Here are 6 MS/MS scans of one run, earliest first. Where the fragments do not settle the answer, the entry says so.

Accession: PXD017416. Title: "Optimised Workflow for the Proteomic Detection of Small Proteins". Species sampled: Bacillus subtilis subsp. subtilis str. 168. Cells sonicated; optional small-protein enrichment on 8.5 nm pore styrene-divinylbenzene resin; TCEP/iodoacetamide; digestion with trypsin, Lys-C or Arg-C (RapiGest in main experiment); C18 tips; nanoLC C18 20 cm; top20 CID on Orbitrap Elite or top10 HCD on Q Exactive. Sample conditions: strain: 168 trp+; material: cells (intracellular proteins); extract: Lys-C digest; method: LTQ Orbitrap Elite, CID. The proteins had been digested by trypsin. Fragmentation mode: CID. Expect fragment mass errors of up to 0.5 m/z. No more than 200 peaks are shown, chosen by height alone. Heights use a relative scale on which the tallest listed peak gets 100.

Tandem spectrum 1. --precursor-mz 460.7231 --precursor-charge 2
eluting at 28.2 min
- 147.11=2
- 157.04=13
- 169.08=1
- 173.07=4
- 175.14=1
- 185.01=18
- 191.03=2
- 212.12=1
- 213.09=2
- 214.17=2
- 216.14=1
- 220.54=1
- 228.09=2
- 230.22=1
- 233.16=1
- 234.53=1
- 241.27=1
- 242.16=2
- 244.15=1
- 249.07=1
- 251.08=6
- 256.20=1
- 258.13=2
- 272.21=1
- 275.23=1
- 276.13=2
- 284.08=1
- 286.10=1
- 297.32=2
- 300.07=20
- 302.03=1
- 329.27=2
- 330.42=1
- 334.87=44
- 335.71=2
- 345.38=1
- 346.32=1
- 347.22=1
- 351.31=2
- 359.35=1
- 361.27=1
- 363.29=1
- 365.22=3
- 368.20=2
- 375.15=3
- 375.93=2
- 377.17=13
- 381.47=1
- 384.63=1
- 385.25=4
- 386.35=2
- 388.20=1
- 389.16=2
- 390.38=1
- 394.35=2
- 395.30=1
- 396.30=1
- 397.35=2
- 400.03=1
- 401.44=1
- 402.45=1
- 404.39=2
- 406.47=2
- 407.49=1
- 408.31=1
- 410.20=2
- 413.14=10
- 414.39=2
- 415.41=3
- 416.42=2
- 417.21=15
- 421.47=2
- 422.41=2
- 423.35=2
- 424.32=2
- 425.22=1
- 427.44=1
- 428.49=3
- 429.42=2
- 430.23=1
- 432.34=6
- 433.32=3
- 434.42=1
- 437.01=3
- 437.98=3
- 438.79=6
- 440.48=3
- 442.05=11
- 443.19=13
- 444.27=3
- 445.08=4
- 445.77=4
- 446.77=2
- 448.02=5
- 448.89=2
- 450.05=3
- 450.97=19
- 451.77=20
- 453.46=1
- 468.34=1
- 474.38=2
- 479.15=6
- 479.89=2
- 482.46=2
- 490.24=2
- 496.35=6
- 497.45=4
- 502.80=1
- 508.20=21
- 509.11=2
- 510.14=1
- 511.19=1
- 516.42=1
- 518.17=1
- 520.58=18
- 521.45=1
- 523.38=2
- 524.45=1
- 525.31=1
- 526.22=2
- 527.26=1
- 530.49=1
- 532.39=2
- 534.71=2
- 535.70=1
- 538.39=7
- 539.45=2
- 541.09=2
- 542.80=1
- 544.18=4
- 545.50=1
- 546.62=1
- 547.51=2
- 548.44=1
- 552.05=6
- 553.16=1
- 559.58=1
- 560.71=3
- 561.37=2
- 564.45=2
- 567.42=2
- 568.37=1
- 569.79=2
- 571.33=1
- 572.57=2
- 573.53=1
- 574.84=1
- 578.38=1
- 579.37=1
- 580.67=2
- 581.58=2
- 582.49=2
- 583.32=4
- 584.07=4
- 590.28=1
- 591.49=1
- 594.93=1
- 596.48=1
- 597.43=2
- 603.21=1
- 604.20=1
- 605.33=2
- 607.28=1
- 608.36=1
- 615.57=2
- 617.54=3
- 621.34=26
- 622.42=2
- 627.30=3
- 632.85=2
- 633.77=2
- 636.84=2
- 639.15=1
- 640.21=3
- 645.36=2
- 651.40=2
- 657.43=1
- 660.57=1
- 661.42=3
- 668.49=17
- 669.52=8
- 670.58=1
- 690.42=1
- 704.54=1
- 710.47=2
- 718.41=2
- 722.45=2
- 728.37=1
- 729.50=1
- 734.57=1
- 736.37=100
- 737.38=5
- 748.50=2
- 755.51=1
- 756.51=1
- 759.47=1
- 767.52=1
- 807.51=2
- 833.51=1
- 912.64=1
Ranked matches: {"[Delta:H(2)C(2)]-SADLMTEK": 0.75, "anything else": 0.25}
Interpreted peaks: y3 (377.17), y4 (508.20), y5 (621.34), y6 (736.37), b2 (185.01), b3 (300.07), b4 (413.14), b5 (544.18), y4-18 (490.24), b6-18 (627.30), a2 (157.04), parent-18(2+) (451.77), y4 M+1 (509.11), y5 M+1 (622.42), y6 M+1 (737.38)

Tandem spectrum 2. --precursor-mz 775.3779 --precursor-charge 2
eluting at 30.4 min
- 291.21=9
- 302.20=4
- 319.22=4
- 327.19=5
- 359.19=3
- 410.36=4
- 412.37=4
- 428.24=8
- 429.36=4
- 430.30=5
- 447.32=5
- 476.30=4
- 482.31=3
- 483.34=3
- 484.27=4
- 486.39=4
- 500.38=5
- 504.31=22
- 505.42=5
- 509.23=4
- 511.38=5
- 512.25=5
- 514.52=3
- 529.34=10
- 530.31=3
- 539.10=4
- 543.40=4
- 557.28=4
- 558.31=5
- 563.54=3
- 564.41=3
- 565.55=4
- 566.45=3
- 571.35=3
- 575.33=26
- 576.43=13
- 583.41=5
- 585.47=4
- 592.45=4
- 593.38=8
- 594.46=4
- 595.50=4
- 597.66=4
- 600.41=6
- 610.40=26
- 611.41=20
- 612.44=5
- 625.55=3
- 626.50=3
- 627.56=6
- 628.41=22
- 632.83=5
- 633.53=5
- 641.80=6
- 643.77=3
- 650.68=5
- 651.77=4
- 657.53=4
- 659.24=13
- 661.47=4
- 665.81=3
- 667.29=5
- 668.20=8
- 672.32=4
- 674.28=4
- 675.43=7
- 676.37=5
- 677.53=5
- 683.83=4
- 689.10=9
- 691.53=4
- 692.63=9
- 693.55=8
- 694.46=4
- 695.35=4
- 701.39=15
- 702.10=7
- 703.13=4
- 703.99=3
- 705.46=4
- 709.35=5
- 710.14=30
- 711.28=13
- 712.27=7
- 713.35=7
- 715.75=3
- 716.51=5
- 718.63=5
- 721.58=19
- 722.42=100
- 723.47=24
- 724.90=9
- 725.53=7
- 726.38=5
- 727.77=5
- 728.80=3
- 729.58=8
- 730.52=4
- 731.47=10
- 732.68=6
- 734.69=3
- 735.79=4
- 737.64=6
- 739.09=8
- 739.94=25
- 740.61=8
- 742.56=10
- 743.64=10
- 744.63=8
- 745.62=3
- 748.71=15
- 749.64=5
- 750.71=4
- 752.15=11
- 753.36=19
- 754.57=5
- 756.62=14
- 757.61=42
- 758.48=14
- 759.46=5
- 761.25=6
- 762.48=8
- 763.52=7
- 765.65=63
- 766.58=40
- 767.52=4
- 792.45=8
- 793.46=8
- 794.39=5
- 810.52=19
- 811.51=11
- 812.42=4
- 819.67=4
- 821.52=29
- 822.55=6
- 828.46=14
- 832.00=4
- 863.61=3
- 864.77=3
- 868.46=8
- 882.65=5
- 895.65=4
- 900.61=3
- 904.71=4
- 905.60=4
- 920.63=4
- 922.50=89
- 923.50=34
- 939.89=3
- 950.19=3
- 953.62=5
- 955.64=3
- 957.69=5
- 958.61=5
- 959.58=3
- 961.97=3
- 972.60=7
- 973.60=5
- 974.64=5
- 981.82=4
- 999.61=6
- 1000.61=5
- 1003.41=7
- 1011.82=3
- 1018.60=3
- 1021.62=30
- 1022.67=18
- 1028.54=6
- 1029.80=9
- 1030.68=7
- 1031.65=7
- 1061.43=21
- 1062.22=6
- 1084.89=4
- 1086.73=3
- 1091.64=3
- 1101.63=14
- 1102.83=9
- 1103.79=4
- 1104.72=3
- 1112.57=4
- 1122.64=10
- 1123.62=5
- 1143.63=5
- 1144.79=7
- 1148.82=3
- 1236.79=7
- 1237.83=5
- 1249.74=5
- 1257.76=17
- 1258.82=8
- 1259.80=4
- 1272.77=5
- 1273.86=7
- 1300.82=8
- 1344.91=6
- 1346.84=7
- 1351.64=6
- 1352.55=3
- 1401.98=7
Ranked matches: {"TPDNTVTVFAGQD[Carbamidomethyl]K": 0.70, "anything else": 0.30}
Interpreted peaks: y2 (319.22), y3 (447.32), y4 (504.31), y5 (575.33), y6 (722.42), y7 (821.52), y8 (922.50), y9 (1021.62), y10 (1122.64), y13(2+) (724.90), b4 (428.24), b5 (529.34), b6 (628.41), b8 (828.46), y2-17 (302.20), y3-17 (430.30), b6-18 (610.40), b8-18 (810.52), b10-18 (1028.54), a6 (600.41), a7 (701.39), y4 M+1 (505.42), b5 M+1 (530.31), y5 M+1 (576.43), y6 M+1 (723.47), b8-18 M+1 (811.51), y7 M+1 (822.55), y8 M+1 (923.50), y9 M+1 (1022.67), y10 M+1 (1123.62)

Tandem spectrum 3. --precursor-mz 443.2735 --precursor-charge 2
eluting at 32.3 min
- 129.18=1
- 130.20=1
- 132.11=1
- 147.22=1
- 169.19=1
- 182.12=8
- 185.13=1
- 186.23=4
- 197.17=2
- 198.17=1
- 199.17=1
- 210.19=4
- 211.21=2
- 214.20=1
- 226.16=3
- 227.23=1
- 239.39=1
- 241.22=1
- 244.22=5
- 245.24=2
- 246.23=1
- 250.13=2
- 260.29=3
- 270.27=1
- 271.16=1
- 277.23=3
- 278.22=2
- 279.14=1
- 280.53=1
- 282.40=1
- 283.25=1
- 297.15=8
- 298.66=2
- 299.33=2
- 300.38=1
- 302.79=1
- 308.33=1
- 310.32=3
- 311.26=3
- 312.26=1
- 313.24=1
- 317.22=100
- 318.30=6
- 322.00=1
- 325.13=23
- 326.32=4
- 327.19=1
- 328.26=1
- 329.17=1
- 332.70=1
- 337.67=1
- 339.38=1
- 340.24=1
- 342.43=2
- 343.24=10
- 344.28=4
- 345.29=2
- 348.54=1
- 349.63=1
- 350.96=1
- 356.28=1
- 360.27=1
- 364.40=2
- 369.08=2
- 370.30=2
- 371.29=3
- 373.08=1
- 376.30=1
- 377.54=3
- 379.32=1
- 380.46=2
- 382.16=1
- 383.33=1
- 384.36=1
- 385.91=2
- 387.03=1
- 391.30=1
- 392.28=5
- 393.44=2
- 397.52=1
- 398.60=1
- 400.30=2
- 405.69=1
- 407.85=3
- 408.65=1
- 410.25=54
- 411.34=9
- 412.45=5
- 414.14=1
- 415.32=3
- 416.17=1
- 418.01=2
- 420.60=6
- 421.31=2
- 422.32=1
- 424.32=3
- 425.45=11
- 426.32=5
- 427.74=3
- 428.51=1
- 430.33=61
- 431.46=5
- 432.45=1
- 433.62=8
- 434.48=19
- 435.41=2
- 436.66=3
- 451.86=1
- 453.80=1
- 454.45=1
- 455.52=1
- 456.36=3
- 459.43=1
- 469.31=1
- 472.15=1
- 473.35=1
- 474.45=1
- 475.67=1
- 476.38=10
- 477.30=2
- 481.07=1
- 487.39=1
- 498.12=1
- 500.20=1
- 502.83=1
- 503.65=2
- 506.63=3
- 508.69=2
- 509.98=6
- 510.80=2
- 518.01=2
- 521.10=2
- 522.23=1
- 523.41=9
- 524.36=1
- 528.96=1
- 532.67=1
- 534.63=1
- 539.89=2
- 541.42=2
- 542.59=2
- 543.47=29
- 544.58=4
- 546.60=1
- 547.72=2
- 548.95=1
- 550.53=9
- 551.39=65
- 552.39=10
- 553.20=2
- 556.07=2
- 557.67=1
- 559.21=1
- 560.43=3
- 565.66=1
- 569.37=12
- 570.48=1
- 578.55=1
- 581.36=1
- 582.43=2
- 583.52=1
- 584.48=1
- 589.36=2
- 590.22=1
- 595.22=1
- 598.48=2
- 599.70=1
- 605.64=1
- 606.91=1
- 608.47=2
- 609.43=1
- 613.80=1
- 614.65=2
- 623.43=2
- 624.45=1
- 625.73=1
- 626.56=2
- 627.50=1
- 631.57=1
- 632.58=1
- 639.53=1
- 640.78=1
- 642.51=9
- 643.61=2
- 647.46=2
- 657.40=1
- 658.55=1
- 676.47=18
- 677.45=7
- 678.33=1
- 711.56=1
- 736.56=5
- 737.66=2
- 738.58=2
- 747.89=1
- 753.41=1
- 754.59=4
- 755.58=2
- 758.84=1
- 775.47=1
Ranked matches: {"ENVIIGKL": 0.99}
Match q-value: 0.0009
Order not fixed by the main ion series: E1-N2
Interpreted peaks: y2 (260.29), y3 (317.22), y4 (430.33), y5 (543.47), y6 (642.51), b2 (244.22), b3 (343.24), b4 (456.36), b5 (569.37), b7 (754.59), b2-18 (226.16), b3-18 (325.13), b5-18 (551.39), b6-18 (608.47), b7-18 (736.56), a5 (541.42), parent-18(2+) (434.48), y4 M+1 (431.46), y5 M+1 (544.58), b5 M+1 (570.48), b6-18 M+1 (609.43), y6 M+1 (643.61), b7-18 M+1 (737.66), b7 M+1 (755.58)

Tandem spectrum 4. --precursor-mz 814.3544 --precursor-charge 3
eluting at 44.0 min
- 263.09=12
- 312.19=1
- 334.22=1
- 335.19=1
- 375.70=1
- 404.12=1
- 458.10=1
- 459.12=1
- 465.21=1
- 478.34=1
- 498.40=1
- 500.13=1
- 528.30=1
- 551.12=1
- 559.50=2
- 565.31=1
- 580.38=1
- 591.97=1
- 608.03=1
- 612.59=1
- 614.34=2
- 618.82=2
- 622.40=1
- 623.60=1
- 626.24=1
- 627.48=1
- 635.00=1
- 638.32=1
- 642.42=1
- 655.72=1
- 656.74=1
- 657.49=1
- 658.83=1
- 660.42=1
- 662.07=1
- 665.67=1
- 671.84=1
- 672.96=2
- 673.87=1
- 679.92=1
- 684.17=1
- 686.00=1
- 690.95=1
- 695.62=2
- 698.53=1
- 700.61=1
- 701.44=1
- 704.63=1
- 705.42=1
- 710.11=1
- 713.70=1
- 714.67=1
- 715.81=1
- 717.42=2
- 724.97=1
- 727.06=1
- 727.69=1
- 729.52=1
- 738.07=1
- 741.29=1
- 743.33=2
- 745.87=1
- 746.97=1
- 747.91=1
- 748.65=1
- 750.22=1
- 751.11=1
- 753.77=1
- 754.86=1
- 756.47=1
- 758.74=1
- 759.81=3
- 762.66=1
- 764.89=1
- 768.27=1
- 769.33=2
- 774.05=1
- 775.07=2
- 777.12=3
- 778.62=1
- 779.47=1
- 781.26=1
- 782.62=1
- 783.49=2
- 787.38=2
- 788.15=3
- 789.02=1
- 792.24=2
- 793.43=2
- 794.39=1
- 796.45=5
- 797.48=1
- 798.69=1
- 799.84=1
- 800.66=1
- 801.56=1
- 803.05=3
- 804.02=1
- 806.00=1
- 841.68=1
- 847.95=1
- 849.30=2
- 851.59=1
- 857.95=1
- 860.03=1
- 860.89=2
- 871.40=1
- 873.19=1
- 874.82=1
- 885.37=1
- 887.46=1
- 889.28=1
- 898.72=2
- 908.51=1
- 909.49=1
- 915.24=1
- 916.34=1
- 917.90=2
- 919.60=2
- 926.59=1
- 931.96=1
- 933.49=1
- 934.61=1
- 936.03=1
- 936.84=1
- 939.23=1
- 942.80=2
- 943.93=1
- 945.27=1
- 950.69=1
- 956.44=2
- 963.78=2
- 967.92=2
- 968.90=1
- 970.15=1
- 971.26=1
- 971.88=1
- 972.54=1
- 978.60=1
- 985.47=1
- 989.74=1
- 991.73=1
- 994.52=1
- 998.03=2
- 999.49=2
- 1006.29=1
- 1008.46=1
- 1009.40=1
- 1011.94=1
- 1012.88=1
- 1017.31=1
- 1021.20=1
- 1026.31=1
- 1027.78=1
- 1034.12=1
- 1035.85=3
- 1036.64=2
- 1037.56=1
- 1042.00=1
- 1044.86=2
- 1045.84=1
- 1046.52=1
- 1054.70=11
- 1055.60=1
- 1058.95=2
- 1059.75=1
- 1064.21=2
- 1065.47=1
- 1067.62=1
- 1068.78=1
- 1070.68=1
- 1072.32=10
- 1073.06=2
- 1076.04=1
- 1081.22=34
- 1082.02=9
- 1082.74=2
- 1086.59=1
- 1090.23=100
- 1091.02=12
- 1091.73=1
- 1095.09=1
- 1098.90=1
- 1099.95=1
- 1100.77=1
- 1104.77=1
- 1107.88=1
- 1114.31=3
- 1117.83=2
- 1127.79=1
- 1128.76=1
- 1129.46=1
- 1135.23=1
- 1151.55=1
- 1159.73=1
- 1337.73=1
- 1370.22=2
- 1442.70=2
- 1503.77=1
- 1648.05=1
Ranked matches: {"YDAANHDVISNASC[Carbamidomethyl]TTNC[Carbamidomethyl]LAPF": 0.99}
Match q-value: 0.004
Order not fixed by the main ion series: Y1-D7, V8-I9, S10-C14, N17-C18, P21-F22
Interpreted peaks: y2 (263.09), y13 (1442.70), b7 (787.38), b14(2+) (759.81), b16(2+) (860.89), b18(2+) (998.03), b19(2+) (1054.70), b20(2+) (1090.23), y20-18(2+) (1073.06), b20-18(2+) (1081.22)

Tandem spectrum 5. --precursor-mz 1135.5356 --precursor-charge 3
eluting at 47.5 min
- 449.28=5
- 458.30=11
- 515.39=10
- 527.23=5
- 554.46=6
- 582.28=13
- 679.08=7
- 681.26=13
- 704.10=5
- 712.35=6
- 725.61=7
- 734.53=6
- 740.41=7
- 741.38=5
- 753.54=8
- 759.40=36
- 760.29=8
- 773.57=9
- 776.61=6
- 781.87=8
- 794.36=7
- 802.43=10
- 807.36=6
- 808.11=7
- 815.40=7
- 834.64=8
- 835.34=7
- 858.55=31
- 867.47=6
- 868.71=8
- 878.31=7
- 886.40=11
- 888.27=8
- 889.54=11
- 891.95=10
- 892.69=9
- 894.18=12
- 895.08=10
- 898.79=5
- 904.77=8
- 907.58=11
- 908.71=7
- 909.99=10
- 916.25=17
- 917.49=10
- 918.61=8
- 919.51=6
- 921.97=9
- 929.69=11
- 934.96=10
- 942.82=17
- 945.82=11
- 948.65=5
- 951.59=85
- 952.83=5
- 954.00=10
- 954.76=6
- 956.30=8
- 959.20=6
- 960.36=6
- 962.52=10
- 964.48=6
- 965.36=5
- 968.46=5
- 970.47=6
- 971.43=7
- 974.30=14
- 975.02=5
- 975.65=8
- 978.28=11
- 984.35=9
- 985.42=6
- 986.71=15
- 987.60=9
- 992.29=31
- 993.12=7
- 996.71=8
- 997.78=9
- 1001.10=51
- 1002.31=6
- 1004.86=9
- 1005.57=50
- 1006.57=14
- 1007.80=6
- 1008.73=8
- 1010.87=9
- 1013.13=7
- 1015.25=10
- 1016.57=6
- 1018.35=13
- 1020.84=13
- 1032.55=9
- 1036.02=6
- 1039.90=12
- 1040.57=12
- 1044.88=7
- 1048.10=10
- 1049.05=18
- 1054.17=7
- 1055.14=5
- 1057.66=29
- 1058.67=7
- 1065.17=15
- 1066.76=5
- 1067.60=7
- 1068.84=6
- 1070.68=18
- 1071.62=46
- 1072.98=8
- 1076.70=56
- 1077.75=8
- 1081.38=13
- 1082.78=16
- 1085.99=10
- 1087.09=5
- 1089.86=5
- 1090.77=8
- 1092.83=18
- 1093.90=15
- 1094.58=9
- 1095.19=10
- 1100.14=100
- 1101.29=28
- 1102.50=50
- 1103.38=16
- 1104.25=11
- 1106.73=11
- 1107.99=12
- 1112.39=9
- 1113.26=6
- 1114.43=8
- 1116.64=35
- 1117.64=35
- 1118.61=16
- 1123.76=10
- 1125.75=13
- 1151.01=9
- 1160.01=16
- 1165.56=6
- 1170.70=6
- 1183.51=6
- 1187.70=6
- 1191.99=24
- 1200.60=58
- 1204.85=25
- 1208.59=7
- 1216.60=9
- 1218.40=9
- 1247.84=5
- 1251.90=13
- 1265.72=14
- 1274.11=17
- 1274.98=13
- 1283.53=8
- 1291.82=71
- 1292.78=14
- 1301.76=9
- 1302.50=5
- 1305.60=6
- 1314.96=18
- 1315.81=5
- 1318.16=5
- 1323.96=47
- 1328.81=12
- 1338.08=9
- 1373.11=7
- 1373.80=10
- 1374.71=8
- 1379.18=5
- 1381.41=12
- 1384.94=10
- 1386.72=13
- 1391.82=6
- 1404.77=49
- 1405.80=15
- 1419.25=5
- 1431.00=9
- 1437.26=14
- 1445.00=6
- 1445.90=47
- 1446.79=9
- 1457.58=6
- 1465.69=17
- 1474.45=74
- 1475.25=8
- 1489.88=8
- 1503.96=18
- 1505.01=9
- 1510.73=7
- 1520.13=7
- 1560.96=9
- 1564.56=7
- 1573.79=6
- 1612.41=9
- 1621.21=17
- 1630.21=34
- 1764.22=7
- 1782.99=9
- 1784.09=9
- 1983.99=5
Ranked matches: {"SAIANAEHNYE[Carbamidomethyl]MDANNLVVSQAFVDEGPTLK": 0.20, "SAIANAEHNYEMD[Carbamidomethyl]ANNLVVSQAFVDEGPTLK": 0.20, "SAIANAEHNYEM[Carbamidomethyl]DANNLVVSQAFVDEGPTLK": 0.10, "SAIANAEH[Carbamidomethyl]NYEMDANNLVVSQAFVDEGPTLK": 0.10, "anything else": 0.40}
The peaks do not settle the modification site.
Interpreted peaks for the first candidate: y4 (458.30), y5 (515.39), y7 (759.40), y8 (858.55), y9 (1005.57), y10 (1076.70), y11 (1204.85), y12 (1291.82), y14 (1489.88), y15(2+) (802.43), y17(2+) (916.25), y18(2+) (951.59), b8 (794.36), b10 (1071.62), b19(2+) (1057.66), b22(2+) (1200.60), b23(2+) (1274.11), b24(2+) (1323.96), b25(2+) (1381.41), b26(2+) (1445.90), b27(2+) (1474.45), b30(2+) (1630.21), y11-17 (1187.70), y13-17 (1373.80), y7 M+1 (760.29), y9 M+1 (1006.57), y10 M+1 (1077.75), y12 M+1 (1292.78)

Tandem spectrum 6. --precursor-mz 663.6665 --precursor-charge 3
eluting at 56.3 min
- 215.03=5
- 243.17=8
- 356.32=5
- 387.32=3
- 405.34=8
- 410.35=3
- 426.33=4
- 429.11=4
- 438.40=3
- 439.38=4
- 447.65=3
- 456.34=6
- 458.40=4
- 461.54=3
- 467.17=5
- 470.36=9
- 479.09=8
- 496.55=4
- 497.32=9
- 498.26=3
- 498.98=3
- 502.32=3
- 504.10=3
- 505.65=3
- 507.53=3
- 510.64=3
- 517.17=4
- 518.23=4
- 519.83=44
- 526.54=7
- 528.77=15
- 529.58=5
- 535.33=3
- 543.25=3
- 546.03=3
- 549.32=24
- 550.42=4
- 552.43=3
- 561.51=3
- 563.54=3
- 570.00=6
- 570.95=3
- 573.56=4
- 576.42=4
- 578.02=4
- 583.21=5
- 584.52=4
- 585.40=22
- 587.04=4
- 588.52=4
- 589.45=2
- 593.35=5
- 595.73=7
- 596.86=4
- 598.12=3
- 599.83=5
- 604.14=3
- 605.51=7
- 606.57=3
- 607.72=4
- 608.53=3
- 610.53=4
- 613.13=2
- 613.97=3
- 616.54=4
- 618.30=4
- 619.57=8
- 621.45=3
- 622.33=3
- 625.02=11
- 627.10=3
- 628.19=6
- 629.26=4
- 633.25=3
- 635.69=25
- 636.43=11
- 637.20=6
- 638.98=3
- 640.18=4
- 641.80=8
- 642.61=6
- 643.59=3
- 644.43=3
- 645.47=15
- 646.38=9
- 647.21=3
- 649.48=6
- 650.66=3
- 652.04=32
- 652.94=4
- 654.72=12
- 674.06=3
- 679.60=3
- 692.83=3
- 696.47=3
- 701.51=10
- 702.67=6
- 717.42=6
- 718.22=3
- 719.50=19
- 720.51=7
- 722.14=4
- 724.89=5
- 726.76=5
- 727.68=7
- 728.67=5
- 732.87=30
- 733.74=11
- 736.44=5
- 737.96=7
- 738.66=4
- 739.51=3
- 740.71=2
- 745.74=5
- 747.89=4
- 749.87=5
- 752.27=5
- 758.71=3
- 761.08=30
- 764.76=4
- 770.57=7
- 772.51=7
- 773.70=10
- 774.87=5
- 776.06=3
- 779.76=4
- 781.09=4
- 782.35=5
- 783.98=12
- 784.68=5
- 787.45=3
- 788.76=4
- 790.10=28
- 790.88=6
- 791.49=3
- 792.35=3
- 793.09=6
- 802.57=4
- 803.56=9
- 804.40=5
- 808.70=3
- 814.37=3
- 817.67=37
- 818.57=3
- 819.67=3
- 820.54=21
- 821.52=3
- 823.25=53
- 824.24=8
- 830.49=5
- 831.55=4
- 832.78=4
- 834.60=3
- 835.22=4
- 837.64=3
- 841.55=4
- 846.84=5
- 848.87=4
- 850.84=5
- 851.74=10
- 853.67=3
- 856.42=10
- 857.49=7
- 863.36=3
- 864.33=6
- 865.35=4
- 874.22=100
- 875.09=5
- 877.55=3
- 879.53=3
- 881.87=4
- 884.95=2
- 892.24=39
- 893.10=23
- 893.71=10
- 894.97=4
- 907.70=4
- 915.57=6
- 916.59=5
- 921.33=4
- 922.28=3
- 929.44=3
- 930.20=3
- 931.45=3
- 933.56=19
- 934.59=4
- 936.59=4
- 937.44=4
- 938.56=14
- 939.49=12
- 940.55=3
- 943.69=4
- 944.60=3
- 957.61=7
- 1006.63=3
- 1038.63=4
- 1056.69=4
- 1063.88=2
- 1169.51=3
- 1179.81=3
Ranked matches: {"[Delta:H(2)C(2)]-VGDQAPDFTVLTNSLEEK": 0.30, "anything else": 0.70}
Interpreted peaks: y3 (405.34), y6 (719.50), y7 (820.54), y8 (933.56), b4 (426.33), b5 (497.32), b8 (856.42), b9 (957.61), b10 (1056.69), b10(2+) (528.77), b11(2+) (585.40), y6-18 (701.51), y7-17 (803.56), y14-18(2+) (773.70), b9-18(2+) (470.36), b10-18(2+) (519.83), b15-18(2+) (783.98), b5 M+1 (498.26), y6 M+1 (720.51), y7-17 M+1 (804.40), y7 M+1 (821.52), b8 M+1 (857.49), y8 M+1 (934.59)